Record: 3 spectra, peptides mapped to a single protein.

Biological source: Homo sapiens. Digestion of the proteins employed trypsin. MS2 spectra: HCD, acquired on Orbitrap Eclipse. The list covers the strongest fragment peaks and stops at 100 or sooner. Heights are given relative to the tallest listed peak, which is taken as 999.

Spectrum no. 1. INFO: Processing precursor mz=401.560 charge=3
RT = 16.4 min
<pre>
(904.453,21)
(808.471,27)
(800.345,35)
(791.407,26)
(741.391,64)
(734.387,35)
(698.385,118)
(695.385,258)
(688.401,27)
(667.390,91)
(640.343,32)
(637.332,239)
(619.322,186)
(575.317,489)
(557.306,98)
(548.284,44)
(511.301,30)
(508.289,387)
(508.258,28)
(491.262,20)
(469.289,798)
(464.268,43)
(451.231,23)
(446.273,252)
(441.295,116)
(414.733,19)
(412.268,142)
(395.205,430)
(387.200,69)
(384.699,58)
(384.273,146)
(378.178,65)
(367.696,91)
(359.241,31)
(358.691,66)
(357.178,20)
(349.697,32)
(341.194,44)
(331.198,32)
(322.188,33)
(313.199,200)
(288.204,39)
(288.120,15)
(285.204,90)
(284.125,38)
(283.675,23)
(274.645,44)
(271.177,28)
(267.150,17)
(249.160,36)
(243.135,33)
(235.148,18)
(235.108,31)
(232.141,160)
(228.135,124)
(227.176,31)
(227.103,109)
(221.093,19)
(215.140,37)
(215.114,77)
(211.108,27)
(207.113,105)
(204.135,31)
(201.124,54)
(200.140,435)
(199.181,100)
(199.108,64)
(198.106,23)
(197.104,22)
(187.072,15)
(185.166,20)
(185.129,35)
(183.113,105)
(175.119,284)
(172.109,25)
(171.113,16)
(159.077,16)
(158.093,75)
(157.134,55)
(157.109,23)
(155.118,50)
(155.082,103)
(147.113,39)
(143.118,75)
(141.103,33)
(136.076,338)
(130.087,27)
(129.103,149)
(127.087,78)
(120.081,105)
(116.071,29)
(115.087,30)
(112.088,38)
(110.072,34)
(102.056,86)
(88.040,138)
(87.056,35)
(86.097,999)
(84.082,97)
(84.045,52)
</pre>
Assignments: y1 +R (175.12) | y2 +G (232.14) | y3 +Y (395.21) | y3++ (198.11) | y4 +L (508.29) | y5 +E (637.33) | y6 +P (734.39) | y6++ (367.70) | y7 +G (791.41) | b3 +RGV (313.20) | b4 +V (412.27) | b5 +G (469.29) | b5++ (235.15) | b6++ +P (283.68) | b7 +E (695.39) | b8 +L (808.47) | y1-H2O (157.11) | y1-NH3 (158.09) | y2-NH3 (215.11) | y3-NH3 (378.18) | y4-NH3 (491.26) | y5-H2O (619.32) | y6-H2O++ (358.69) | y7-H2O++ (387.20) | b2-NH3 (197.10) | a3 (285.20) | a4 (384.27) | a5 (441.30) | a7 (667.39) | GP-CO internal (127.09) | GP internal (155.08) | PE-CO internal (199.11) | EL-CO internal (215.14) | YG internal (221.09) | PE internal (227.10) | EL internal (243.14) | GPE internal (284.13) | imm. E-H2O (84.05) | imm. L/I (86.10) | imm. E (102.06) | imm. R-NH3 (112.09) | imm. Y (136.08)
Call: RGVVGPELYGR, near certain, 99%

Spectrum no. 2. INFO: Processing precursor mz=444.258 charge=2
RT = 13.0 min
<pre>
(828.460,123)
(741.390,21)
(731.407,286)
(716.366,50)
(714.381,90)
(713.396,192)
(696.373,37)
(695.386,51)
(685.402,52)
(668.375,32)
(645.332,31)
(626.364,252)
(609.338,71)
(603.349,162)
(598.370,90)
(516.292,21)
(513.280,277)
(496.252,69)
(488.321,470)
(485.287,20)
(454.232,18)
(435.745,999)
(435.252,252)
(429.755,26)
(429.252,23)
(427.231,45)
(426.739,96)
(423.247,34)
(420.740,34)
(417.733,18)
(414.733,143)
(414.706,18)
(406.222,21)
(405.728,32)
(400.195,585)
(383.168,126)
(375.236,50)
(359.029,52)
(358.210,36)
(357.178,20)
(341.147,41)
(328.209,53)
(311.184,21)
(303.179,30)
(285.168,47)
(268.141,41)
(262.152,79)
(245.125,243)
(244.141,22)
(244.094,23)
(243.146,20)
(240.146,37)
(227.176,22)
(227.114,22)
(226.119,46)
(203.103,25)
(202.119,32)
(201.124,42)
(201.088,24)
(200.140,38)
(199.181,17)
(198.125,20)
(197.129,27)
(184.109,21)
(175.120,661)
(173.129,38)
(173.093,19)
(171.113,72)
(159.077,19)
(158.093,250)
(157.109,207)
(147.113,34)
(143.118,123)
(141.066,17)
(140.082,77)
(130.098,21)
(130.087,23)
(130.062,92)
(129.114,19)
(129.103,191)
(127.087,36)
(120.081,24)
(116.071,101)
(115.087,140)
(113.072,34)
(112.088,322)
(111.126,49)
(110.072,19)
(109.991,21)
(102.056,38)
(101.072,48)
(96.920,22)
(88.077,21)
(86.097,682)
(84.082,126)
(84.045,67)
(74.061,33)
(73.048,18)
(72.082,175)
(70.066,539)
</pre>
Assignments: y1 +R (175.12) | y2 +S (262.15) | y3 +L (375.24) | y4 +L (488.32) | y5 +D (603.35) | y6 +Q (731.41) | b2 +RQ (285.17) | b3 +D (400.20) | b4 +L (513.28) | b5 +L (626.36) | b6 +S (713.40) | y1-H2O (157.11) | y1-NH3 (158.09) | y2-H2O (244.14) | y2-NH3 (245.13) | y3-NH3 (358.21) | y6-NH3 (714.38) | b2-NH3 (268.14) | b3-NH3 (383.17) | b4-NH3 (496.25) | b5-NH3 (609.34) | b6-H2O (695.39) | b6-NH3 (696.37) | a1 (129.11) | a4 (485.29) | a5 (598.37) | a6 (685.40) | prec-H2O++ (435.25) | prec-NH3++ (435.75) | LS-CO internal (173.13) | LL-CO internal (199.18) | LS internal (201.12) | LL internal (227.18) | QD internal (244.09) | QDL internal (357.18) | imm. Q-NH3 (84.05) | imm. L/I (86.10) | imm. Q (101.07) | imm. R-NH3 (112.09)
Call: RQDLLSR, near certain, 99%

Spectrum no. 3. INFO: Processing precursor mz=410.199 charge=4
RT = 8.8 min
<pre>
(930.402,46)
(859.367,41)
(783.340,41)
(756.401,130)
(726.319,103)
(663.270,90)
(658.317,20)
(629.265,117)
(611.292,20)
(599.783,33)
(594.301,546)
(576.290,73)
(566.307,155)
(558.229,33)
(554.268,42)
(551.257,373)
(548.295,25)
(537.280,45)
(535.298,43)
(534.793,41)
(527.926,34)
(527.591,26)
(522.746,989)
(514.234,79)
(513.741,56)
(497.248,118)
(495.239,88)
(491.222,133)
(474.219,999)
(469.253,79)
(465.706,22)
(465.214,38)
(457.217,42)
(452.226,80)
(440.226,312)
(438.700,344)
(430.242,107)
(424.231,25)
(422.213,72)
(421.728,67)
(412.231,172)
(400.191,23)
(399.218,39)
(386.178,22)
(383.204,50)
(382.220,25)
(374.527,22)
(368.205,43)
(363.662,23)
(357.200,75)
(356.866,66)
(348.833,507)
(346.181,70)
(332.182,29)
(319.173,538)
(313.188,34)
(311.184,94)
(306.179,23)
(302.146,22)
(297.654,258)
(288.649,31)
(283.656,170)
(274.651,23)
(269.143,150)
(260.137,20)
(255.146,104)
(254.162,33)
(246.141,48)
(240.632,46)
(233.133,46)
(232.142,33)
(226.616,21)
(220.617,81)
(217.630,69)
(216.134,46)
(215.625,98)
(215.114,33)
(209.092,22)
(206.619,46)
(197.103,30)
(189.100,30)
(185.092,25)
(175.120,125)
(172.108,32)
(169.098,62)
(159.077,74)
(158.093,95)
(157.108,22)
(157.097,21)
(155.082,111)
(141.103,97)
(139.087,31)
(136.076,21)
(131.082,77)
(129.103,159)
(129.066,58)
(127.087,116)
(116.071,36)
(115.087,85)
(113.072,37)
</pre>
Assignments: y1 +R (175.12) | y2 +G (232.14) | y3 +S (319.17) | y5 +GD (491.22) | y7 +GD (663.27) | y9++ +GR (438.70) | y10++ +A (474.22) | y11++ +P (522.75) | y11+++ (348.83) | y12++ +G (551.26) | y13++ +P (599.78) | y13+++ (400.19) | y15+++ +RE (495.24) | y16+++ +P (527.59) | b2 +GP (155.08) | b3 +R (311.18) | b4 +E (440.23) | b4++ (220.62) | b5 +P (537.28) | b5++ (269.14) | b6 +G (594.30) | b6++ (297.65) | b7++ +P (346.18) | y1-H2O (157.11) | y1-NH3 (158.09) | y2-NH3 (215.11) | y3-NH3 (302.15) | y4-NH3++ (209.09) | y9-NH3 (859.37) | y10-NH3 (930.40) | y10-H2O++ (465.21) | y10-NH3++ (465.71) | y11-H2O++ (513.74) | y11-NH3++ (514.23) | b4-H2O (422.21) | b5-H2O++ (260.14) | b6-H2O (576.29) | b6-H2O++ (288.65) | a2 (127.09) | a4 (412.23) | a6 (566.31) | AG internal (129.07) | PA-CO internal (141.10) | PA internal (169.10) | PR internal (254.16) | PAGR internal (382.22) | PRE internal (383.20) | GRGD internal (386.18) | PAGRGD internal (554.27) | y16+++ M+1 (527.93)
Call: GPREPGPAGRGDGDSGR, near certain, 99%

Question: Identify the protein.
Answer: Epiplakin (EPPK1, P58107).